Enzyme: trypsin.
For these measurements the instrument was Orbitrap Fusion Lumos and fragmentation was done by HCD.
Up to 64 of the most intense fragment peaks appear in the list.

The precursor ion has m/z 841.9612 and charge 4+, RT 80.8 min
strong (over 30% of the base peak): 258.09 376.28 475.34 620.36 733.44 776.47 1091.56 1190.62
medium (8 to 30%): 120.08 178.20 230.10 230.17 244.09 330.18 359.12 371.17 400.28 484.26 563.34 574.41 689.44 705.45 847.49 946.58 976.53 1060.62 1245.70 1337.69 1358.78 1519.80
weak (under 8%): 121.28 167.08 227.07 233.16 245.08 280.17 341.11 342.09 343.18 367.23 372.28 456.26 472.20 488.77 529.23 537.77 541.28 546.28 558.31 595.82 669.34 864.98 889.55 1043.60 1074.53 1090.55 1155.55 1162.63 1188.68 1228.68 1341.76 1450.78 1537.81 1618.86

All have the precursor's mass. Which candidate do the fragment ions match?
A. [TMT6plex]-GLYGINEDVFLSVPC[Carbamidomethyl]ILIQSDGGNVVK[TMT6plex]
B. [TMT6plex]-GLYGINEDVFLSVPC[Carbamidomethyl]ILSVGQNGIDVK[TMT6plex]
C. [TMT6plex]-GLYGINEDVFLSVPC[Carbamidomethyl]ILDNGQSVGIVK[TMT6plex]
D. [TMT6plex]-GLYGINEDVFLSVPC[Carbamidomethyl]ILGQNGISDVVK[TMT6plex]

(D)

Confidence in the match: almost certain, 99%
Annotation: {"376.28": "y1 +K[TMT6plex]", "475.34": "y2 +V", "574.41": "y3 +V", "689.44": "y4 +D", "776.47": "y5 +S", "889.55": "y6 +I", "946.58": "y7 +G", "1060.62": "y8 +N", "1188.68": "y9 +Q", "1245.70": "y10 +G", "1358.78": "y11 +L", "864.98": "y14++ +PC[Carbamidomethyl]I", "400.28": "b2 +[TMT6plex]-GL", "563.34": "b3 +Y", "620.36": "b4 +G", "733.44": "b5 +I", "847.49": "b6 +N", "976.53": "b7 +E", "1091.56": "b8 +D", "1190.62": "b9 +V", "1337.69": "b10 +F", "1450.78": "b11 +L", "1537.81": "b12 +S", "1043.60": "y8-NH3", "1228.68": "y10-NH3", "1341.76": "y11-NH3", "1074.53": "b8-NH3", "1519.80": "b12-H2O", "1618.86": "b13-H2O", "372.28": "a2", "705.45": "a5", "1162.63": "a9", "227.07": "int. ED-H2O", "230.10": "int. PC[Carbamidomethyl]-CO", "244.09": "int. NE", "245.08": "int. ED", "258.09": "int. PC[Carbamidomethyl]", "341.11": "int. NED-H2O", "359.12": "int. NED", "371.17": "int. PC[Carbamidomethyl]I", "472.20": "int. INED", "484.26": "int. PC[Carbamidomethyl]IL", "541.28": "int. PC[Carbamidomethyl]ILG", "669.34": "int. PC[Carbamidomethyl]ILGQ", "120.08": "F immonium", "230.17": "intact tag"}